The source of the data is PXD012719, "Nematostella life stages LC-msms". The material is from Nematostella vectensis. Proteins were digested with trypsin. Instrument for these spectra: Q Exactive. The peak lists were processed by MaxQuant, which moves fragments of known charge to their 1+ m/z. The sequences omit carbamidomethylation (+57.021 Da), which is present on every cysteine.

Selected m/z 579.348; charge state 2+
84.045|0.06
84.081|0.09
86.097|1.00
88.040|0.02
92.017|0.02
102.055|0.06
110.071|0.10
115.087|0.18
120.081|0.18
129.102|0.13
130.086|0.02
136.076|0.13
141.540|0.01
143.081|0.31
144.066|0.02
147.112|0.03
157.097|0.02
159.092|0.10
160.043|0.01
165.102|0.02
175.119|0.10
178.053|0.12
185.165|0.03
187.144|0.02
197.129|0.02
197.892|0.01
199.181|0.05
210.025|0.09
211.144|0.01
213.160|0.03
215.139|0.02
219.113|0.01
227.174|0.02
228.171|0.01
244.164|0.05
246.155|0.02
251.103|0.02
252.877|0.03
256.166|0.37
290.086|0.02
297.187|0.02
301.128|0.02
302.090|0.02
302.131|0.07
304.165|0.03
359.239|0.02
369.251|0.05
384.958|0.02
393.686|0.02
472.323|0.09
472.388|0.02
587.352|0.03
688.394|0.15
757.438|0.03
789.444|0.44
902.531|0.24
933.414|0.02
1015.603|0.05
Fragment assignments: 147.112 (y1 +K) | 789.444 (y7) | 902.531 (y8 +L) | 1015.603 (y9 +L) | 143.081 (b2 +AA) | 256.166 (b3 +L) | 369.251 (b4 +L) | 129.102 (y1-H2O) | 130.086 (y1-NH3) | 472.323 (y4-H2O) | 115.087 (a2) | 228.171 (a3) | 199.181 (internal LL-CO) | 227.174 (internal LL) | 84.081 (imm K-NH3) | 86.097 (imm L/I) | 88.040 (imm D)
Best candidate: AALLDPSKKSK [strong, 90%]
PTMs: none | Theoretical neutral mass: 1156.6816 Da | Matched intensity: 63% | Backbone bonds with an ion: 4 of 10 | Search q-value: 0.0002 | Source protein: DNA 3'-5' helicase (NEMVEDRAFT_v1g217120, A7ST71) | Position in protein: 945-955 | Organism: Nematostella vectensis | Observed mass: 1156.681 Da | Residues whose order the peaks leave open: D5-S10